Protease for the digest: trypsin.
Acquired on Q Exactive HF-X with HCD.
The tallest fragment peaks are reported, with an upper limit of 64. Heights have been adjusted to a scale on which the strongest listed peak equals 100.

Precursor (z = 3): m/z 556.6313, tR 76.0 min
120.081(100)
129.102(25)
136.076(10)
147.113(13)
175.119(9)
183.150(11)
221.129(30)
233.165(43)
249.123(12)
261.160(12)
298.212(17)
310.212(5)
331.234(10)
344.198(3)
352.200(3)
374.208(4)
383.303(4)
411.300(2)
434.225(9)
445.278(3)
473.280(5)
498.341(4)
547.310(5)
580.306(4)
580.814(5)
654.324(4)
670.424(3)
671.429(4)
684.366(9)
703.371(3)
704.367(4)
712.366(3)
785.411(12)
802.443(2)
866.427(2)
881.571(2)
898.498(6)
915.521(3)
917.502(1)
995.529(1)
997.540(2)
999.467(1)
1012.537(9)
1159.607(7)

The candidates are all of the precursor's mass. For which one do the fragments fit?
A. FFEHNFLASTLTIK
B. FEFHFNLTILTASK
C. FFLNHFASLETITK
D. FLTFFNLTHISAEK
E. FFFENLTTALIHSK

Option D, FLTFFNLTHISAEK. b and y ion matches: 2 for A, 1 for B, 2 for C, 11 for D and 1 for E.

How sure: 99%
Peak labels:
147.11	y1
434.23	y4
547.31	y5
684.37	y6
785.41	y7
898.50	y8
1012.54	y9
1159.61	y10
580.31	y10 2+
704.37	y12 2+
261.16	b2
129.10	y1-H2O
995.53	y9-NH3
344.20	b3-H2O
233.17	a2
221.13	TF-CO internal
249.12	TF internal
352.20	LTH internal
120.08	immonium F